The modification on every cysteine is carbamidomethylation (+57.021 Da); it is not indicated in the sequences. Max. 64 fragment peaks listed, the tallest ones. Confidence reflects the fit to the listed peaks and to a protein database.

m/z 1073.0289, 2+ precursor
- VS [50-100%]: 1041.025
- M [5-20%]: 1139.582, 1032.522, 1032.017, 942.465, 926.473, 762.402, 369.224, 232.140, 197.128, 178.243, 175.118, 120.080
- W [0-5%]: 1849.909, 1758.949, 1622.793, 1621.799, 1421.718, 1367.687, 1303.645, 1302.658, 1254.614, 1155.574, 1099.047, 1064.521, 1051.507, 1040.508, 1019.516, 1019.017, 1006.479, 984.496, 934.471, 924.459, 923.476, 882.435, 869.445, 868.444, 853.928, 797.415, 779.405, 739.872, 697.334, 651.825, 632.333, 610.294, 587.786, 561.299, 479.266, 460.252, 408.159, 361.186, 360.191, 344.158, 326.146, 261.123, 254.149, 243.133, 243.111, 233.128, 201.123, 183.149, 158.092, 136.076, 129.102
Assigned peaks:
  175.12 y1
  232.14 y2
  361.19 y3
  460.25 y4
  561.30 y5
  632.33 y6
  779.41 y7
  926.47 y8
  1139.58 y10
  1254.61 y11
  1367.69 y12
  762.40 y13^2+
  869.45 y15^2+
  261.12 b2
  408.16 b3
  610.29 b10^2+
  158.09 y1-NH3
  344.16 y3-NH3
  1621.80 y14-NH3
  243.11 b2-H2O
  942.47 b8-CH4SO
  1155.57 b10-CH4SO
  1849.91 b16-CH4SO
  233.13 a2
  1041.03 parent-CH4SO^2+
  1064.52 parent-NH3^2+
  120.08 imm(F)
  1622.79 y14-NH3 iso1
Peptide candidates:
#1 [Acetyl]-AFM[Oxidation]VDRIDNVFFATVEGR | probable
Modified residues: acetylation on the N-terminus and oxidation on M3
Calculated monoisotopic mass: 2144.0361 Da
Precursor error: +3.3 ppm
Bond coverage: 14 of 17
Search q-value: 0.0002
Observed mass: 2144.043 Da
Order taken from the database: A1-F2, V4-D5, N9-V10

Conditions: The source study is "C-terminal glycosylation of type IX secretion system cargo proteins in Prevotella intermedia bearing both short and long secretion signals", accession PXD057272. Sample: Prevotella intermedia ATCC 25611 = DSM 20706. The sample: strain: ATCC 25611; medium: brain-heart infusion and tryptic soy broth with hemin, vitamin K and cysteine; time: 24 h growth. Digestion enzyme: trypsin. Source instrument: Orbitrap Fusion Lumos.